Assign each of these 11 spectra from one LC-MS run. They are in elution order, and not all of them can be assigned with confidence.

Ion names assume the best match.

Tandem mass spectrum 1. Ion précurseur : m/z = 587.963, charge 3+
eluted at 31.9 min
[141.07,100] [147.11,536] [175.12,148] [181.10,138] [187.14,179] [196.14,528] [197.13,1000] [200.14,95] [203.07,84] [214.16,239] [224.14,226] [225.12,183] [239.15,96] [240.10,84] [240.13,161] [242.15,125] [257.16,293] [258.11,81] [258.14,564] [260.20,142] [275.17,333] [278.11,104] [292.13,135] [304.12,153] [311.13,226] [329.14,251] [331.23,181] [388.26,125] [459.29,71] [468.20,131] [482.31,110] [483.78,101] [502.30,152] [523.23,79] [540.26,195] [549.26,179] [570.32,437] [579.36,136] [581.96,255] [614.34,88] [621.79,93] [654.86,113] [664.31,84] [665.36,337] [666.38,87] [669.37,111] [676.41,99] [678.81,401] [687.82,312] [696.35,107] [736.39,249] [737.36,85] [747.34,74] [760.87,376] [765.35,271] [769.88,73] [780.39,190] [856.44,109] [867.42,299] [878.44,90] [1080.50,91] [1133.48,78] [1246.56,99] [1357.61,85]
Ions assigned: 147.11 is y1 | 203.07 is int SD | 214.16 is a2 | 224.14 is b2-H2O | 225.12 is b2-NH3 | 242.15 is b2 | 257.16 is y2-H2O | 258.14 is y2-NH3 | 275.17 is y2 | 278.11 is int YN | 388.26 is y3 | 468.20 is b4 | 502.30 is y4 | 540.26 is b10-H2O++ | 549.26 is b10++ | 581.96 is parent-H2O+++ | 621.79 is b11-H2O++ | 664.31 is b6-NH3 | 665.36 is y5 | 678.81 is b12-H2O++ | 687.82 is b12++ | 696.35 is y12++ | 760.87 is y13++ | 765.35 is b7-NH3 | 780.39 is y6 | 867.42 is y7 | 878.44 is b8-NH3 | 1080.50 is b10-NH3 | 1357.61 is b12-NH3
Ranked matches:
1. QLED(-h2o)GRTLSDYNIQK (0.70)
2. QLEDGRT(-h2o)LSDYNIQK (0.15)
Positional isomers that this scan does not fully resolve.

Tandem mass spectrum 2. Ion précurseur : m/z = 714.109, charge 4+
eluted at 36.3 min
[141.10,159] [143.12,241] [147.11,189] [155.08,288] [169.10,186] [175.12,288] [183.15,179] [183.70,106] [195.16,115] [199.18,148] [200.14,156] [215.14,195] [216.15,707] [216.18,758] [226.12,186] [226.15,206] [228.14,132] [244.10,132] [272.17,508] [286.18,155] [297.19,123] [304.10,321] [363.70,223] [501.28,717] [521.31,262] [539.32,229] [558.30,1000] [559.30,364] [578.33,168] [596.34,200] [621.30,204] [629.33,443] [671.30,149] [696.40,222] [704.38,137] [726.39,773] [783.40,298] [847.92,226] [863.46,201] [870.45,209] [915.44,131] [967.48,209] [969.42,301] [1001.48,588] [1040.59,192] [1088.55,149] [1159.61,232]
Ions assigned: 141.10 is int PA-CO | 143.12 is a2 | 155.08 is int GP | 169.10 is int PA | 175.12 is y1 | 215.14 is int LT | 226.12 is int GPA | 363.70 is y8++ | 501.28 is y5 | 521.31 is b6-H2O | 539.32 is b6 | 558.30 is y6 | 578.33 is b7-H2O | 596.34 is b7 | 629.33 is y7 | 726.39 is y8 | 783.40 is y9 | 847.92 is y19++ | 863.46 is b10 | 870.45 is y10 | 915.44 is b21++ | 967.48 is y11 | 1159.61 is b14
Ranked matches:
1. GLTGPIGPP(ox)GPAGAP(ox)GDKGEAGPSGPAGPTGAR (0.35)

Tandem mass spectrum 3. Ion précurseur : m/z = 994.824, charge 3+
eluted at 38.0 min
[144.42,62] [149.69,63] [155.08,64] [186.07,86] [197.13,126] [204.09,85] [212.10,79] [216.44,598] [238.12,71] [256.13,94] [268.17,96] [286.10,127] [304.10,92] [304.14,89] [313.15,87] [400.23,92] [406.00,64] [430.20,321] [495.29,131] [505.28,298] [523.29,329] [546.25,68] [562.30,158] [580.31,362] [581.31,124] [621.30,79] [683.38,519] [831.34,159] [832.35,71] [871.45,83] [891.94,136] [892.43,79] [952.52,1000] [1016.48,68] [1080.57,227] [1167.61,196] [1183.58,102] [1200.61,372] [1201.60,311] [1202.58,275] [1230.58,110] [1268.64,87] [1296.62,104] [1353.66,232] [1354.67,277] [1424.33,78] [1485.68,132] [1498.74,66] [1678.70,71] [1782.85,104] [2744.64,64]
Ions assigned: 155.08 is b2 | 238.12 is b3-H2O | 256.13 is b3 | 268.17 is int GPI | 286.10 is int P(ox)GD | 313.15 is b4 | 400.23 is y4 | 430.20 is int DKGE | 495.29 is a6 | 505.28 is b6-H2O | 523.29 is b6 | 562.30 is b7-H2O | 580.31 is b7 | 683.38 is y7 | 952.52 is y10 | 1080.57 is y12 | 1167.61 is y13 | 1230.58 is y27++ | 1353.66 is y15
Ranked matches:
1. GPTGPIGP(ox)P(ox)GPAGQP(ox)GDKGESGAP(ox)GVP(ox)GIAGPR (0.20)
2. GPTGPIGPP(ox)GP(ox)AGQP(ox)GDKGESGAP(ox)GVP(ox)GIAGPR (0.20)
Positional isomers that this scan does not fully resolve.

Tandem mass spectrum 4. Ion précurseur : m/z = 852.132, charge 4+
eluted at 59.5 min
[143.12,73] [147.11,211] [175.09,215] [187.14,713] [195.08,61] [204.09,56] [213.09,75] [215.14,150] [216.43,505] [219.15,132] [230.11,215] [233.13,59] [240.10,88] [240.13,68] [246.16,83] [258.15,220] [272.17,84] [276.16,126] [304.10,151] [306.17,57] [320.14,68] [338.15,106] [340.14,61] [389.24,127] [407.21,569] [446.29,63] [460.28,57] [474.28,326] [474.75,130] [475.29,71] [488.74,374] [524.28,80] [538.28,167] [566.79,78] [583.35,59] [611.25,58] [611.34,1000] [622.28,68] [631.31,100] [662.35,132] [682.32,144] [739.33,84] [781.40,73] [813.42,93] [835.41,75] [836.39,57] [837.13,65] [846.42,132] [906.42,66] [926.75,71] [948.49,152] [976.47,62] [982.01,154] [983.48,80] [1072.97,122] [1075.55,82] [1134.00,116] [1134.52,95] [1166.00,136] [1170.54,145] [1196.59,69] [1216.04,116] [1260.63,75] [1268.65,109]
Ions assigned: 147.11 is y1 | 258.15 is y2-H2O | 276.16 is y2 | 306.17 is b5++ | 340.14 is int HW(ox) | 389.24 is y3 | 407.21 is b6++ | 460.28 is y4 | 474.28 is b4 | 488.74 is b7++ | 538.28 is b8++ | 566.79 is b9++ | 611.34 is b5 | 631.31 is b10++ | 662.35 is y6 | 813.42 is b6 | 906.42 is y8 | 948.49 is a7 | 976.47 is b7 | 1072.97 is y19++ | 1075.55 is b8 | 1134.00 is y21-CH4SO++ | 1166.00 is y21++
Ranked matches:
1. RAFVHW(ox)YVGEGM(ox)EEGEFSEAREDMAALEK (0.40)

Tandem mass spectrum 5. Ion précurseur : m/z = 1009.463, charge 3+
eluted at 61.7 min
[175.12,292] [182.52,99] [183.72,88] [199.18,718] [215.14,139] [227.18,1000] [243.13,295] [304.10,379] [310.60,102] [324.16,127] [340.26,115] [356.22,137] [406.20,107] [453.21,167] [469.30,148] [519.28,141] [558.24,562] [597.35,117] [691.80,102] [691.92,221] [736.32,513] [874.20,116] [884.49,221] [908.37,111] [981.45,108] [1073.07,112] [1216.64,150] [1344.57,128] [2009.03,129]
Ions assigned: 175.12 is y1 | 199.18 is a2 | 215.14 is int LE-CO | 227.18 is b2 | 243.13 is int LE | 340.26 is b3 | 356.22 is int LLE | 406.20 is int LEY | 453.21 is y3 | 469.30 is b4 | 736.32 is y6 | 908.37 is y8
Ranked matches:
1. LLLEYTDTNYEERQYSVGDAPDYDR at M+1 (0.90)
Elemental formula: C132H193N33O49; Bonds covered: 7 of 24

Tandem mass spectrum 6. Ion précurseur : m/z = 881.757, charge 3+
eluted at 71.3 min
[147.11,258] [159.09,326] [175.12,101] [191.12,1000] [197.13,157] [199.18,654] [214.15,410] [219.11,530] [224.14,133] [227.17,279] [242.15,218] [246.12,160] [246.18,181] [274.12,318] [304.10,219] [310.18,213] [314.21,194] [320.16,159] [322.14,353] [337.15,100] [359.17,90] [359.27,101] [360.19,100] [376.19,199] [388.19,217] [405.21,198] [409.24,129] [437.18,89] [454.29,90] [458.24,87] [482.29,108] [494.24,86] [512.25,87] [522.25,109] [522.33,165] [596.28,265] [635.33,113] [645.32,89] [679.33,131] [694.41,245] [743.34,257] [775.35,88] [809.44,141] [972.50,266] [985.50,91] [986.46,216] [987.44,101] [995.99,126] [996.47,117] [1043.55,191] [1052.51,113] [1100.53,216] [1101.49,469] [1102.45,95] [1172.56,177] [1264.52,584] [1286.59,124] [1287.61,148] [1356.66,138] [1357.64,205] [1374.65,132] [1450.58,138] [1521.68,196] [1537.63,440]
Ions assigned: 147.11 is y1 | 159.09 is imm W | 191.12 is a2 | 219.11 is b2 | 246.18 is y2 | 320.16 is b3 | 322.14 is int TGY | 359.17 is b4-H2O | 359.27 is y3 | 522.33 is y4 | 635.33 is b6-H2O | 679.33 is y11-NH3++ | 694.41 is y6 | 809.44 is y7 | 972.50 is y8 | 987.44 is y17-NH3++ | 995.99 is y17++ | 1043.55 is y9 | 1052.51 is y18++ | 1356.66 is y11-H2O | 1357.64 is y11-NH3 | 1374.65 is y11
Ranked matches:
1. AFTGYLGTDQSKW(ox)EAYDATYLVK (0.75)

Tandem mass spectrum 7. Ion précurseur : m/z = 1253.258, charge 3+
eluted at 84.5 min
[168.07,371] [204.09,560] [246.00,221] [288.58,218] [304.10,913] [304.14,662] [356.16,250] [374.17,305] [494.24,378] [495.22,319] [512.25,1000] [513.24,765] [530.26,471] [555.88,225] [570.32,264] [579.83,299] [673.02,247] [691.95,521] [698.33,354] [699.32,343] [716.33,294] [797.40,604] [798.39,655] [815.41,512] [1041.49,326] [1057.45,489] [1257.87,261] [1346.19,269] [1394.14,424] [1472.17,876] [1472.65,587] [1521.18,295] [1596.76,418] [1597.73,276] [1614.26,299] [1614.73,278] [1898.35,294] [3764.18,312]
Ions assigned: 356.16 is b4-H2O | 374.17 is b4 | 512.25 is b6-H2O | 513.24 is b6-NH3 | 530.26 is b6 | 698.33 is b7-H2O | 699.32 is b7-NH3 | 716.33 is b7 | 797.40 is b8-H2O | 798.39 is b8-NH3 | 815.41 is b8 | 1041.49 is b11-NH3 | 1057.45 is y9 | 1472.65 is b16-NH3 | 1596.76 is y14 | 1614.26 is y30++
Ranked matches:
1. GTNTGVWVGVSGSEASEALSRDPETLVGYSMVGC(cam)QR at M+1 (0.60)

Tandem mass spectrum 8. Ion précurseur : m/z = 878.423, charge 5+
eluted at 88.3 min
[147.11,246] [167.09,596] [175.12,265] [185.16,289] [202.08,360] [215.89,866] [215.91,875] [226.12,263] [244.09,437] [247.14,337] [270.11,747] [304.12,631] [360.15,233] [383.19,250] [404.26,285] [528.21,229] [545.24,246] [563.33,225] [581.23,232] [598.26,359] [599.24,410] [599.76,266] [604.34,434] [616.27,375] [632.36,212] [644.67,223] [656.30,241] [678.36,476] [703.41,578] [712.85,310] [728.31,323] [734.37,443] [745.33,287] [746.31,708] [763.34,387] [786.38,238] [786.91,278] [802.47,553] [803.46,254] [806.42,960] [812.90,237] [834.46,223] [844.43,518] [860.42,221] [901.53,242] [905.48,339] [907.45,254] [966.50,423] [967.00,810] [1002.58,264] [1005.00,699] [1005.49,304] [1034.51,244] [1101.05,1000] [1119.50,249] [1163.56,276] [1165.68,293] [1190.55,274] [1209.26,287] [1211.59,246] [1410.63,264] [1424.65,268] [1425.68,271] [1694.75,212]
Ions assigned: 147.11 is y1 | 202.08 is b2 | 270.11 is int PGD | 360.15 is b4 | 383.19 is int LPGD | 404.26 is y3 | 545.24 is b6 | 598.26 is b7-H2O | 599.24 is b7-NH3 | 604.34 is y5 | 616.27 is b7 | 644.67 is y17+++ | 703.41 is y6 | 734.37 is y20+++ | 745.33 is b8-H2O | 746.31 is b8-NH3 | 763.34 is b8 | 802.47 is y7 | 844.43 is y15++ | 966.50 is y17++ | 967.00 is y17++ 13C | 1101.05 is y20++
Ranked matches:
1. SNTGGQAFPQC(cam)VFDHWQILPGDPFDNTSRPSQVVAETRK at M+1 (0.75)
2. SNTGGQAFPQC(cam)VFDHWQ(deam)ILPGDPFDNTSRPSQVVAETRK (0.10)
3. SNTGGQAFPQ(deam)C(cam)VFDHWQILPGDPFDNTSRPSQVVAETRK (0.05)
Protein: Elongation factor 2 (EEF2, Q3SYU2)

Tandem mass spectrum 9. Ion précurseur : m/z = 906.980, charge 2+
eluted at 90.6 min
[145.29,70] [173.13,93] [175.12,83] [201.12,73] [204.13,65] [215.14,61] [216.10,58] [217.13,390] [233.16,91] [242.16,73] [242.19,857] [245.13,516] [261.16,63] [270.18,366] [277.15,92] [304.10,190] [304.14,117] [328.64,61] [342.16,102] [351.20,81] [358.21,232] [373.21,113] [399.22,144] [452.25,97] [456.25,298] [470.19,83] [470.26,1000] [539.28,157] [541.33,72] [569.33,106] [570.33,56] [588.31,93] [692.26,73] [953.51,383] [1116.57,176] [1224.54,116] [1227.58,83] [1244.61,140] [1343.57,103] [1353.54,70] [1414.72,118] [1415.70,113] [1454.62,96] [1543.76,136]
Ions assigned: 173.13 is int VT-CO | 201.12 is int VT | 204.13 is y2 | 217.13 is int PF-CO | 242.19 is a2 | 245.13 is int PF | 270.18 is b2 | 351.20 is y3 | 399.22 is b3 | 456.25 is b4 | 539.28 is y5 | 541.33 is a5 | 569.33 is b5 | 953.51 is y9 | 1116.57 is y10 | 1227.58 is y11-NH3 | 1244.61 is y11 | 1414.72 is y13 | 1543.76 is y14
Ranked matches:
1. (cam)-VLEGLQYPFAVTSFGK (0.65)

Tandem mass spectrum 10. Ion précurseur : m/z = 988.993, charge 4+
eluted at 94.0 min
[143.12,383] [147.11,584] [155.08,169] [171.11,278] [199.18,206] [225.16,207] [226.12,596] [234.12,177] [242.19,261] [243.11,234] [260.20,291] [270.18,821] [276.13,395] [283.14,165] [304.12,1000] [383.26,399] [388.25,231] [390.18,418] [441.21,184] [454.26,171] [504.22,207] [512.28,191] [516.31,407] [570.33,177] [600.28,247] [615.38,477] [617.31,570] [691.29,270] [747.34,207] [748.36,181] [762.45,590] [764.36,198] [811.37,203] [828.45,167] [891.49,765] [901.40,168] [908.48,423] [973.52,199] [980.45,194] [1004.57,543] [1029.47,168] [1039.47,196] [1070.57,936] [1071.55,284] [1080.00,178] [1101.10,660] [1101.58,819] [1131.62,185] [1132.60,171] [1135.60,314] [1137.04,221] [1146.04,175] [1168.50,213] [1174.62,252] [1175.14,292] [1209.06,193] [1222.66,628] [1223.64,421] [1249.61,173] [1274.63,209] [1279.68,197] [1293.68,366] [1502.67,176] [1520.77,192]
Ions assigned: 147.11 is y1 | 242.19 is y2-H2O | 260.20 is y2 | 270.18 is int GIV | 283.14 is int GPQ | 388.25 is y3 | 516.31 is y4 | 615.38 is y5 | 762.45 is y6 | 891.49 is y7 | 908.48 is b8 | 980.45 is b17-NH3++ | 1004.57 is y8 | 1029.47 is b18-H2O++ | 1080.00 is b19-H2O++ | 1135.60 is y9 | 1137.04 is b20-NH3++ | 1209.06 is b22-NH3++ | 1222.66 is y10 | 1293.68 is y11
Ranked matches:
1. QRC(cam)PPGIVPAC(cam)HNC(cam)IDTVTISGPQASMLEFVQQLK at M+1 (0.80)
2. QRC(cam)PPGIVPAC(cam)HN(deam)C(cam)IDTVTISGPQASMLEFVQQLK (0.10)
The 1 Da shift has two readings: isotope or deamidation.
Protein: Fatty acid synthase (FASN, Q71SP7)

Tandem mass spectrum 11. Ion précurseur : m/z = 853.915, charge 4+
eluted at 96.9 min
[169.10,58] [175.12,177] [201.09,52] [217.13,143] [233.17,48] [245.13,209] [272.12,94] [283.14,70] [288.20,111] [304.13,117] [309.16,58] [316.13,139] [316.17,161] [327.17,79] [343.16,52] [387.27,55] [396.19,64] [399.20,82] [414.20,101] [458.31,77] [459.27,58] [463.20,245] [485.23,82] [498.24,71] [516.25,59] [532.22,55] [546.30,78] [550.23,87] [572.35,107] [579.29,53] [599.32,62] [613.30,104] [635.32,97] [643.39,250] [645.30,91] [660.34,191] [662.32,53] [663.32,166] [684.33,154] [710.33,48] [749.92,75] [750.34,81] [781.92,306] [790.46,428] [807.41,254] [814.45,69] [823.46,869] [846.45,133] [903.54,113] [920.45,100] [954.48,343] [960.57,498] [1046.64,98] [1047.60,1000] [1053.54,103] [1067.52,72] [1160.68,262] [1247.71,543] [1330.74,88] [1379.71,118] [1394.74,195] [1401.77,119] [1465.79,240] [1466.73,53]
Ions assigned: 175.12 is y1 | 201.09 is b2 | 272.12 is b3 | 283.14 is int PGQ | 309.16 is int PTQ-H2O | 327.17 is int PTQ | 343.16 is b4 | 396.19 is b5-H2O | 414.20 is b5 | 459.27 is y4 | 485.23 is b6 | 546.30 is y5 | 613.30 is b7 | 660.34 is y6 | 684.33 is b8 | 807.41 is y7 | 954.48 is y8 | 1053.54 is y9 | 1067.52 is y19-NH3++ | 1379.71 is y12 | 1466.73 is y13
Ranked matches:
1. AEAAAAQAPAAGPGQMSFTFASPTQVFFNSANVR (0.90)
Elemental formula: C151H226N42O47S; Bonds covered: 16 of 33; Protein: ATP synthase F(1) complex subunit delta, mitochondrial (ATP5F1D, P05630); Peptide ends: one end was not made by the enzyme

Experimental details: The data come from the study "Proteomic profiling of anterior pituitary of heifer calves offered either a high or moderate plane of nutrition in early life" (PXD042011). Species: Bos taurus. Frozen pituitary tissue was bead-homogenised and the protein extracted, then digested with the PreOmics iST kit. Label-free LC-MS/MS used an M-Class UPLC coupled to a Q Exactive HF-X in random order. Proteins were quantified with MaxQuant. Sample details: material: anterior pituitary; time: 21 weeks of age. The digest was prepared with trypsin. Fragmented by HCD.